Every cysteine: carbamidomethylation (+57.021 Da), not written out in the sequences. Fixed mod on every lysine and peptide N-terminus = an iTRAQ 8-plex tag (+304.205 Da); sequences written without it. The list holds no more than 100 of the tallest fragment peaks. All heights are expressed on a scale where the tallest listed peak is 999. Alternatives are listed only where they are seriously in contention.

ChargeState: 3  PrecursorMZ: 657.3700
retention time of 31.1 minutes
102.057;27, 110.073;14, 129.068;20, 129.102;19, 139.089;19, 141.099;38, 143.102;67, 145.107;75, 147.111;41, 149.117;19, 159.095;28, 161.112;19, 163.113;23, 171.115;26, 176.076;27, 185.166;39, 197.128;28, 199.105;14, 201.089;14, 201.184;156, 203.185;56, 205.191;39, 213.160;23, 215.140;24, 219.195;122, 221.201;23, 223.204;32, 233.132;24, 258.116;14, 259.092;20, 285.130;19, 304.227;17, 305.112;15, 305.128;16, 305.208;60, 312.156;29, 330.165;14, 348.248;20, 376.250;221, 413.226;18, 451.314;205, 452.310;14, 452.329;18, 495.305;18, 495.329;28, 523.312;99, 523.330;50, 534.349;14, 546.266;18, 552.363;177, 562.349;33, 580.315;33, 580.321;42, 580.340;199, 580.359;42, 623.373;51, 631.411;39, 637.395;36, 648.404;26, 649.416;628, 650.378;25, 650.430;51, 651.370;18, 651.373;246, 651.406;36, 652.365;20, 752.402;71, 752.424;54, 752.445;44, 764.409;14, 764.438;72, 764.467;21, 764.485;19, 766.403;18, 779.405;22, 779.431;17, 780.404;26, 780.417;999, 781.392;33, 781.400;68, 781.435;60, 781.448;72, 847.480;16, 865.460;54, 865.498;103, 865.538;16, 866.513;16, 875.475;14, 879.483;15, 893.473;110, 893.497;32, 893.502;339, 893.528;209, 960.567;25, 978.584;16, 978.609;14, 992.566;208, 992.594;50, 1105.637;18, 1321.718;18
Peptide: AFGAELVLTDPTK
Assignment confidence: 99%
Also possible: none
Modified residues: only the fixed ones; Formula: C76[13C]14H148N20[15N]2O26; Backbone bonds with an ion: 12 of 12
Identified fragments: b5 at 780.417, y3 at 649.416, b6 at 893.502, b4 at 651.373, b1 at 376.250, b7 at 992.566, y1 at 451.314, b3 at 580.340, y2 at 552.363, y5 at 865.498, b2 at 523.312, y4 at 764.438, a5 at 752.424, y3-H2O at 631.411, int(LTD-H2O) at 312.156, a2 at 495.329, y6-H2O at 960.567, int(LV) at 213.160, a1 at 348.248, b8 at 1105.637, b10 at 1321.718, y5-H2O at 847.480, y6 at 978.584, y2-H2O at 534.349, b6-H2O at 875.475, int(PT) at 199.105, int(LTD) at 330.165

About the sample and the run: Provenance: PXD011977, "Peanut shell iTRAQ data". Species: Arachis hypogaea. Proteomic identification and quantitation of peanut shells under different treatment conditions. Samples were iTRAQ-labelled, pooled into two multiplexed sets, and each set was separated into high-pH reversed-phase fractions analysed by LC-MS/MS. Sample conditions: run type: fraction series; material: shell; extract: high-pH reversed-phase peptide fraction; itraq channels: mixed treatment conditions. Peptides were generated by digestion with trypsin. What were the spectra measured on? TripleTOF 5600.